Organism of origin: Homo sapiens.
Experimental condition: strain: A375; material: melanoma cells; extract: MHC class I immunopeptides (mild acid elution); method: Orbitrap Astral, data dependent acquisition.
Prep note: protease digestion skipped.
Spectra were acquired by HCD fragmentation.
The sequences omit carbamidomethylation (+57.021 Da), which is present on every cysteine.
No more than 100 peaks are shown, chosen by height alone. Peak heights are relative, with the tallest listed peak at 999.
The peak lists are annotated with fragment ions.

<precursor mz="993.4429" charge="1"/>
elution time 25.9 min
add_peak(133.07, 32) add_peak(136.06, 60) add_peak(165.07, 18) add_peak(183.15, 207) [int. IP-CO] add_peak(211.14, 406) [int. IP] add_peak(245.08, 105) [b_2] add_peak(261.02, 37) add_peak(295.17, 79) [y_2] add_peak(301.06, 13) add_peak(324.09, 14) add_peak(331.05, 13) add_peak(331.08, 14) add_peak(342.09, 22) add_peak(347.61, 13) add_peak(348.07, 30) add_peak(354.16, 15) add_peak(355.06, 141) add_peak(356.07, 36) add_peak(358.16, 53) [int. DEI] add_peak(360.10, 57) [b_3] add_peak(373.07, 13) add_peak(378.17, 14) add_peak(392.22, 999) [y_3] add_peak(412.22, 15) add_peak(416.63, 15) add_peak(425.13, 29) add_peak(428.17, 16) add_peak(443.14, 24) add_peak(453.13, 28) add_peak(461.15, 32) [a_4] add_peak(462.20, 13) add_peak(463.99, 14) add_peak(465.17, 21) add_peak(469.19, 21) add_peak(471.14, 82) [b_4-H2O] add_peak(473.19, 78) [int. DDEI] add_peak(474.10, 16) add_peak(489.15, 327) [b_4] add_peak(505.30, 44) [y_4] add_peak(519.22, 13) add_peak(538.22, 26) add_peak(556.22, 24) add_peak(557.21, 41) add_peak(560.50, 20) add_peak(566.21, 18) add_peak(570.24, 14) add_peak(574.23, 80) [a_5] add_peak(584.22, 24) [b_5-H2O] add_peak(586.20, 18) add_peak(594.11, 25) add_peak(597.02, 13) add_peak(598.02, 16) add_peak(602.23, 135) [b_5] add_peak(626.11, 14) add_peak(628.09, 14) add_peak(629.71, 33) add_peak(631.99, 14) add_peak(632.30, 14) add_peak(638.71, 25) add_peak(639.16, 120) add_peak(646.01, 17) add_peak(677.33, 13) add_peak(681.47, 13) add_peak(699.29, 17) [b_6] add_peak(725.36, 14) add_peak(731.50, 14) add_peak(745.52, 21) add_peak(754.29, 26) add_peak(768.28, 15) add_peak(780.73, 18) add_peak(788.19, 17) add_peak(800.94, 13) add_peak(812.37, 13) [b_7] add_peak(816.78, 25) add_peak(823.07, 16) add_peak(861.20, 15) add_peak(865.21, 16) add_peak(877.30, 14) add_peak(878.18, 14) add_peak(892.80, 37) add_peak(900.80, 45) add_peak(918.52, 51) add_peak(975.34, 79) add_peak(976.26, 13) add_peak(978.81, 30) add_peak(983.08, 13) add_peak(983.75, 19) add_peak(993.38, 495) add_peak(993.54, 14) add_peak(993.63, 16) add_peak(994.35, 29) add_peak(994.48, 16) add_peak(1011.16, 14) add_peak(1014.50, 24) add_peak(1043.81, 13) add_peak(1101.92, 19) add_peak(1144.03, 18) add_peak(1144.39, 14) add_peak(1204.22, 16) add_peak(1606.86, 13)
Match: EDDEIPLY
How sure: 0.99
Mods: none | Molecular formula: C44H64N8O18 | Precursor mass error: +1.8 ppm | Cleavages seen: 6 of 7 | From protein: Cytochrome c oxidase subunit 7A2, mitochondrial (COX7A2, P14406) | Position in protein: 37-44 | Precursor neutral mass: 992.436 Da | Order not fixed by the main ion series: E1-D2